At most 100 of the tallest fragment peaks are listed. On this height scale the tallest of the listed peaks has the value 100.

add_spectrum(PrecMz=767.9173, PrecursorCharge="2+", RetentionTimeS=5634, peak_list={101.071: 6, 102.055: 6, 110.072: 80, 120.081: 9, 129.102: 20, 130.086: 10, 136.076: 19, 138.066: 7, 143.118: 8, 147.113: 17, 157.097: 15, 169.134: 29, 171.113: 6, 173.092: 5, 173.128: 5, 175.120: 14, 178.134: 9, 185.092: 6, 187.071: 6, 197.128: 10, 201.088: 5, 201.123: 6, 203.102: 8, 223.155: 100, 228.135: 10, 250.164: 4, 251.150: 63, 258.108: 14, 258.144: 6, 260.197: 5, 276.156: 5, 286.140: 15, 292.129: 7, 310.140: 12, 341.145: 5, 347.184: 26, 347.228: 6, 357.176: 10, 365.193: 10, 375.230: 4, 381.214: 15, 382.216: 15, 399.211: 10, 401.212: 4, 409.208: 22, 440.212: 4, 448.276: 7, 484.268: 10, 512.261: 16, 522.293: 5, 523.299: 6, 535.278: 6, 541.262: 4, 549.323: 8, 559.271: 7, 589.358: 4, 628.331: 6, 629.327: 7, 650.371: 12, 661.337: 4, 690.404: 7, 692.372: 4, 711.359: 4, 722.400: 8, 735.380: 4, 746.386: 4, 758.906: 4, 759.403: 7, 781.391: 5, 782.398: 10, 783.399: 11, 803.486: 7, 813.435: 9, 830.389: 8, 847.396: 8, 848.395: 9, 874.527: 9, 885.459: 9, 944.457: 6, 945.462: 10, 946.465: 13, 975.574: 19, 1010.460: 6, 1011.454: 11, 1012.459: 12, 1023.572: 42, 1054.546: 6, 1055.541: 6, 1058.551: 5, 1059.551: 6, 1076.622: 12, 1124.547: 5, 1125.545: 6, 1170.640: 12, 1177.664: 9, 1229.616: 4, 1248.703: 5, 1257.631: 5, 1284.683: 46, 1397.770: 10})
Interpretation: HINFPLYTTTSIK
Confidence in the match: 99%
Modifications: none
Theoretical neutral mass: 1533.8191 Da
Explained intensity: 52%
Bonds covered: 11 of 12
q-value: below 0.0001
Order not fixed by the main ion series: P5-L6
Ions assigned: 147.11 = y1, 260.20 = y2, 347.23 = y3, 448.28 = y4, 549.32 = y5, 650.37 = y6, 813.44 = y7, 1023.57 = y9, 1170.64 = y10, 1284.68 = y11, 1397.77 = y12, 251.15 = b2, 365.19 = b3, 512.26 = b4, 722.40 = b6, 885.46 = b7, 129.10 = y1-H2O, 130.09 = y1-NH3, 347.18 = b3-H2O, 535.28 = b9-H2O 2+, 1257.63 = b11-H2O, 223.16 = a2, 484.27 = a4, 758.91 = parent-H2O 2+, 759.40 = parent-NH3 2+, 173.13 = int SI-CO, 185.09 = int TT-H2O, 201.12 = int SI, 203.10 = int TT, 228.14 = int IN, 110.07 = H immonium, 120.08 = F immonium, 136.08 = Y immonium

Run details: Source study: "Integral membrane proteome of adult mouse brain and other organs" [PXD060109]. Sample: Mus musculus. Conditions of this sample: genotype: wild type; material: skeletal muscle; extract: integral membrane fraction (carbonate-extracted); time: adult. The sample was digested using trypsin.